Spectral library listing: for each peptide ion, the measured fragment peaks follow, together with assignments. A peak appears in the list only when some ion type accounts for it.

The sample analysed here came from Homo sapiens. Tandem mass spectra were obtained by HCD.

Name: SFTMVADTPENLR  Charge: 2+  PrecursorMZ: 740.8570
<915.4508, 1.000> "y(8)+"
<729.3867, 0.545> "y(6)+"
<1014.5194, 0.481> "y(9)+"
<336.1542, 0.413> "b(3)+"
<844.4139, 0.404> "y(7)+"
<318.1443, 0.369> "b(3)-H2O+"
<207.1122, 0.339> "a(2)+"
<628.3396, 0.321> "y(5)+"
<235.1071, 0.264> "b(2)+"
<233.0943, 0.191> "internal TM"
<449.1836, 0.174> "b(4)-H2O+"
<1145.5612, 0.166> "y(10)+"
<1246.6124, 0.135> "y(11)+"
<205.0999, 0.112> "internal TM-CO"
<175.1186, 0.084> "y(1)+"
<402.2462, 0.076> "y(3)+"
<897.4472, 0.074> "y(8)-H2O+"
<467.1930, 0.073> "b(4)+"
<548.2535, 0.064> "b(5)-H2O+"
Match confidence: secure